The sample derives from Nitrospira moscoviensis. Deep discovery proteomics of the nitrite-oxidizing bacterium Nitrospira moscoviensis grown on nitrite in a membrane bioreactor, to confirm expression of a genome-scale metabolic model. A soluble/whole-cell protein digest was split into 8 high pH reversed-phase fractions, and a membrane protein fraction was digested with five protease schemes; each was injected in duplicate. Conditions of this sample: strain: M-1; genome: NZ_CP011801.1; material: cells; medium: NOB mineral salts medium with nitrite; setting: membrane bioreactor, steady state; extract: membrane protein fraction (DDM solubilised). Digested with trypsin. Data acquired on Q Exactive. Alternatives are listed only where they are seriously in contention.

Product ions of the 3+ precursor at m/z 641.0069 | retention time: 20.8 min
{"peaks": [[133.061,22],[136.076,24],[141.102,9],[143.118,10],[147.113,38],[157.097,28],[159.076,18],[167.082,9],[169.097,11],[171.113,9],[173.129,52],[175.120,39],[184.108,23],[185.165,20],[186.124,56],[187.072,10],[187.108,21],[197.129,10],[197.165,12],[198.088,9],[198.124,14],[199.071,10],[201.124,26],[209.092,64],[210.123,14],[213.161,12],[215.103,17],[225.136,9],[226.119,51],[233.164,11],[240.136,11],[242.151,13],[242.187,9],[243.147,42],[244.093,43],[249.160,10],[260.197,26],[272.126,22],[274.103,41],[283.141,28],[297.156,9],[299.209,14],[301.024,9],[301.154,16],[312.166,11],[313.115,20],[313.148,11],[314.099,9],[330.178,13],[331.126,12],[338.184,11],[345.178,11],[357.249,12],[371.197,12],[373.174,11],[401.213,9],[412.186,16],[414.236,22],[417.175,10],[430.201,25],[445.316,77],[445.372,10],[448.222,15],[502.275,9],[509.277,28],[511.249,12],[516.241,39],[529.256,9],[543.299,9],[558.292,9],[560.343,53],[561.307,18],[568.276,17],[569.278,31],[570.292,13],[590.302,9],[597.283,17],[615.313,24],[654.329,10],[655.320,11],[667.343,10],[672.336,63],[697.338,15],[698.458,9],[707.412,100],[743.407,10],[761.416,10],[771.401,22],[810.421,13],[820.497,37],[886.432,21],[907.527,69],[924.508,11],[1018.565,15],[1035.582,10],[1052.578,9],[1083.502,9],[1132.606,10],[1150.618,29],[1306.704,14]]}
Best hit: NKSADVGVDQSLFDGKLK (very high)
Modifications: none
Error: +1.9 ppm
Backbone bonds with an ion: 15 of 17
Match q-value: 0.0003
Protein match: Putative Vitamin B12 transporter BtuB (NITMOv2_1830, A0A0K2GBC1)
Location: 479-496
Protein's organism: Nitrospira moscoviensis
Neutral mass: 1919.999 Da
Residues the ladder does not order: N1-K2, G15-K16
Peak annotations:
147.11  y1
225.14  b2-H2O
226.12  b2-NH3
242.19  y2-H2O
243.15  b2
260.20  y2
272.13  DVG internal
274.10  SAD internal
299.21  GKL internal
301.15  DGK internal
312.17  b3-H2O
313.12  DQS-H2O internal
313.15  b3-NH3
330.18  b3
331.13  DQS internal
373.17  SADV internal
401.21  b4
414.24  DGKL internal
445.32  y4
448.22  FDGK internal
516.24  b5
560.34  y5
615.31  b6
654.33  b7-H2O
672.34  b7
707.41  y6
743.41  a8
771.40  b8
820.50  y7
886.43  b9
907.53  y8
1018.57  y9-NH3
1035.58  y9
1083.50  b11-H2O
1132.61  y10-H2O
1150.62  y10
1306.70  y12